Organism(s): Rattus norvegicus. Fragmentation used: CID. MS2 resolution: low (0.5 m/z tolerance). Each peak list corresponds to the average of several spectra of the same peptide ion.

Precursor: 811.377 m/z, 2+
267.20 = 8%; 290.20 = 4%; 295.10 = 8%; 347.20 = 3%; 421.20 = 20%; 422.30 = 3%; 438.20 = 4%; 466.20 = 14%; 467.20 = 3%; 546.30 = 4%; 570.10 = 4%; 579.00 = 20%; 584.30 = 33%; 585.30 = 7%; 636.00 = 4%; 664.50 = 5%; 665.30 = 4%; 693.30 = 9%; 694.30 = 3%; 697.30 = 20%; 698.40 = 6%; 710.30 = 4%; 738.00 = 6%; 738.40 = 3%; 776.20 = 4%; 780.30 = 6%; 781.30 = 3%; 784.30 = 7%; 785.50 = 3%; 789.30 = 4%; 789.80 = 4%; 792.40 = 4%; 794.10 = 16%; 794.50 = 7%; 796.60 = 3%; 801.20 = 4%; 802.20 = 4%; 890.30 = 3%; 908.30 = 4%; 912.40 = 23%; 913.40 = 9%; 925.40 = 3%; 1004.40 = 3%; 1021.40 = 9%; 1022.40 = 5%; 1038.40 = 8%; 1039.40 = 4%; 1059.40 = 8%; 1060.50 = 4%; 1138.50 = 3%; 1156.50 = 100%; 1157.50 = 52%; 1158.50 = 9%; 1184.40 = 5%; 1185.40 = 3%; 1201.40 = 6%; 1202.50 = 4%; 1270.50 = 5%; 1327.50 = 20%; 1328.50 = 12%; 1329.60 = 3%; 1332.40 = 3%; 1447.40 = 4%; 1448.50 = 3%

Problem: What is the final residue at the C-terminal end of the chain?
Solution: R = arginine.

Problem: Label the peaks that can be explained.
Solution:
267.20	a2
290.20	y2
295.10	b2
421.20	y3
422.30	y3 isotope
438.20	a4
466.20	b4
467.20	b4 isotope
546.30	b5-NH3
579.00	y9^2
584.30	y4
585.30	y4 isotope
636.00	y10^2
664.50	y11^2
693.30	b6-NH3
694.30	b6-NH3 isotope
697.30	y5
698.40	y5 isotope
710.30	b6
738.00	y12^2
780.30	b7-NH3
781.30	b7-NH3 isotope
908.30	b8-NH3
912.40	y7
913.40	y7 isotope
925.40	b8
1021.40	b9-NH3
1022.40	b9-NH3 isotope
1038.40	b9
1039.40	b9 isotope
1059.40	y8
1060.50	y8 isotope
1138.50	y9-H2O
1156.50	y9
1157.50	y9 isotope
1184.40	b10-NH3
1185.40	b10-NH3 isotope
1201.40	b10
1202.50	b10 isotope
1270.50	y10
1327.50	y11
1328.50	y11 isotope
1332.40	b11
1447.40	b12
1448.50	b12 isotope

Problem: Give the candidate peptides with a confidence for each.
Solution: FFGNPFSQLYMDR (prob. 99%)

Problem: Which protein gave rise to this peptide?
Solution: Aldo-keto reductase family 7 member A3 (Akr7a3, P38918), residues 219 to 231.